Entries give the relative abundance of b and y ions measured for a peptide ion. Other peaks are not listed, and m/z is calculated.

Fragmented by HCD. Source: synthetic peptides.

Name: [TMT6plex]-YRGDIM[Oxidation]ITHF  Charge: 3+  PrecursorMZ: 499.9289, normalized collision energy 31
166.086	28	y1
275.171	5	b2^2
303.145	44	y2
361.195	68	b4^2
404.193	9	y3
417.737	25	b5^2
491.255	93	b6^2
517.277	5	y4
547.797	56	b7^2
598.321	100	b8^2
664.312	4	y5
666.850	11	b9^2
721.383	5	b4
777.396	3	y6
834.467	3	b5
981.503	7	b6
1094.587	3	b7
1195.634	4	b8

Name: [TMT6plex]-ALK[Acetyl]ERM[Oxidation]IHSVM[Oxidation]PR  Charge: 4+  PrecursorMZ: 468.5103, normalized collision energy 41
136.589	1	y2^2
175.119	34	y1
259.641	1	y4^2
272.172	44	y2
290.518	3	b5^3
292.702	2	b3^2
301.207	29	b1
357.223	3	b4^2
371.687	5	y6^2
414.291	19	b2
419.207	24	y3
422.911	10	b8^3
435.274	100	b5^2
451.922	5	b9^3
508.792	36	b6^2
518.276	16	y4
565.334	27	b7^2
584.397	12	b3
605.308	21	y5
633.863	6	b8^2
677.379	3	b9^2
713.440	10	b4
742.366	3	y6

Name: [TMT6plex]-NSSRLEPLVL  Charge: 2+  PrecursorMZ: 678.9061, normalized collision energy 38
132.102	9	y1
231.170	22	y2
344.213	10	b1
441.307	12	y4
458.756	72	b6^2
507.283	36	b7^2
518.277	7	b3
563.825	100	b8^2
613.359	79	b9^2
916.505	14	b6
1013.599	13	y9
1126.642	20	b8

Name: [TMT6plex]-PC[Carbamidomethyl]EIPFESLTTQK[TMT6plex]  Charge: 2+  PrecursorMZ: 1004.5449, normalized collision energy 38
376.276	28	y1
487.254	11	b2
504.334	15	y2
605.382	17	y3
616.296	100	b3
706.430	17	y4
729.380	56	b4
819.514	6	y5
826.433	3	b5
906.546	10	y6
973.501	6	b6
1035.588	5	y7
1102.544	7	b7
1182.657	2	y8
1189.576	5	b8
1279.710	26	y9
1302.660	2	b9
1392.794	3	y10
1403.708	2	b10